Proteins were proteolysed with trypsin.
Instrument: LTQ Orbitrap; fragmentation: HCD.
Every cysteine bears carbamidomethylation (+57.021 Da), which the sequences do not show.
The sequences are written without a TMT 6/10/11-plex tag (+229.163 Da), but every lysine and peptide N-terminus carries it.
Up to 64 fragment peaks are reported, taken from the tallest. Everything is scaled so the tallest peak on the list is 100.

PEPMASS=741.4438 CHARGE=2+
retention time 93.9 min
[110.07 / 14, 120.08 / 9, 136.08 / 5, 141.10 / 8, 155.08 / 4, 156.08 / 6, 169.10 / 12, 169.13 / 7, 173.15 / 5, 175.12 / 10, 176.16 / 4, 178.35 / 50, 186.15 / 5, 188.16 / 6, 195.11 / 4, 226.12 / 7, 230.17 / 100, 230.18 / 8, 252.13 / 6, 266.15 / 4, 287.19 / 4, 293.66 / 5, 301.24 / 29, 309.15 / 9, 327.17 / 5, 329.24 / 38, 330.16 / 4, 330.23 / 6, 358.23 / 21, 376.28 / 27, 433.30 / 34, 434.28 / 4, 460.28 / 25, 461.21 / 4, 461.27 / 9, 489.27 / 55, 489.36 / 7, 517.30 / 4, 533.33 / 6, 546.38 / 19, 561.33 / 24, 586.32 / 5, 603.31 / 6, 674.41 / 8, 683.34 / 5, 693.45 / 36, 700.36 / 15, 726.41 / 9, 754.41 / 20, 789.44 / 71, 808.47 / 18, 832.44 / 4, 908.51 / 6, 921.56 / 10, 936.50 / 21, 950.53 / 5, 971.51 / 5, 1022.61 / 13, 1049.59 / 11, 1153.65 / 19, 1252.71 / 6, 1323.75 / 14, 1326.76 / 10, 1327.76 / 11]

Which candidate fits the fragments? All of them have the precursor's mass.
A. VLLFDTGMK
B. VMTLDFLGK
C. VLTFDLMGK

Choose B, VMTLDFLGK.

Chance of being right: 99%
Explained peaks: 376.28 = y1 | 433.30 = y2 | 546.38 = y3 | 693.45 = y4 | 808.47 = y5 | 921.56 = y6 | 1022.61 = y7 | 1153.65 = y8 | 329.24 = b1 | 460.28 = b2 | 561.33 = b3 | 674.41 = b4 | 789.44 = b5 | 936.50 = b6 | 1049.59 = b7 | 301.24 = a1 | 533.33 = a3 | 908.51 = a6 | 330.16 = internal-TLD | 461.21 = internal-MTLD | 489.27 = internal-LDFL | 120.08 = immonium F | 230.17 = whole tag